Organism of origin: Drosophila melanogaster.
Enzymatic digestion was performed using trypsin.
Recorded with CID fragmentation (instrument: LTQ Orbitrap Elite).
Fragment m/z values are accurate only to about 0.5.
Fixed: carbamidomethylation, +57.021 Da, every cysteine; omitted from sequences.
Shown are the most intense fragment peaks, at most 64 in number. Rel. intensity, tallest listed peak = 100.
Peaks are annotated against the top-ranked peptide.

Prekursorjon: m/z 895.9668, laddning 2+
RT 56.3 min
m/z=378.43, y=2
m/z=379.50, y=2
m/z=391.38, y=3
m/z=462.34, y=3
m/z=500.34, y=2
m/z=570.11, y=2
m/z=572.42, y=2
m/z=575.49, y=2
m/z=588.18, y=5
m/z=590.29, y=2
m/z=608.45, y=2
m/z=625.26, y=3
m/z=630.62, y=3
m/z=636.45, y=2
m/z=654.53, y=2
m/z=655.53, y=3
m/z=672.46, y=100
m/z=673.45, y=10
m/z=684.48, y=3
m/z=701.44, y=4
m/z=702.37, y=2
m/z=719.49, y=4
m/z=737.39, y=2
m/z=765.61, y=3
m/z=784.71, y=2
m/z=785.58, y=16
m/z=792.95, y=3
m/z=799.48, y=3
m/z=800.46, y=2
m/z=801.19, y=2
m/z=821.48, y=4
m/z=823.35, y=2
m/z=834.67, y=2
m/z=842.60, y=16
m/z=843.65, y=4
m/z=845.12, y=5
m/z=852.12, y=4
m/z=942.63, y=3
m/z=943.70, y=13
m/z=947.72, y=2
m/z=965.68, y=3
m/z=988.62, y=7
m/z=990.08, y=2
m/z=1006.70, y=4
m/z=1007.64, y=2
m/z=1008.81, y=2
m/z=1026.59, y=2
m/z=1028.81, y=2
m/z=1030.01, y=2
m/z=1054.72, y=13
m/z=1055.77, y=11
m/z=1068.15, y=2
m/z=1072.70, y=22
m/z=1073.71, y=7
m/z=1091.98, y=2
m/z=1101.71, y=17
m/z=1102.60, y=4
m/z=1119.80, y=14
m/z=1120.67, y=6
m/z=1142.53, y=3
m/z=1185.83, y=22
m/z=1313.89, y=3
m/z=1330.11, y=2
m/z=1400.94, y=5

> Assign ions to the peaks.
y4	462.34
y5 +I	575.49
y6 +P	672.46
y7 +I	785.58
y8 +G	842.60
y9 +T	943.70
y10 +T(fo)	1072.70
y11 +I	1185.83
y12 +Q	1313.89
b7	719.49
b10 +T(fo)TG	1006.70
b11 +I	1119.80
y6-H2O	654.53
y6-NH3	655.53
y10-H2O	1054.72
b7-H2O	701.44
b10-H2O	988.62
b11-H2O	1101.71
y6 M+1	673.45
b7-H2O M+1	702.37
y8 M+1	843.65
b10 M+1	1007.64
y10-H2O M+1	1055.77
y10 M+1	1073.71
b11 M+1	1120.67

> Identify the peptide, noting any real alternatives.
ATFASQIT(fo)TGIPIAESR (prob. 85%) / ATFASQITT(fo)GIPIAESR (prob. 5%)
The peaks do not settle the modification site.

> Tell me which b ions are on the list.
b7, b10 and b11.

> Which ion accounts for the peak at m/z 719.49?
m/z: 719.49 | Ion: b7 | Description: the first 7 residues (ATFASQI), charge 1+

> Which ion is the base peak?
The signal at m/z 672.46 corresponds to y6, namely the last 6 residues (PIAESR), charge 1+.

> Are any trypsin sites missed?
There are none.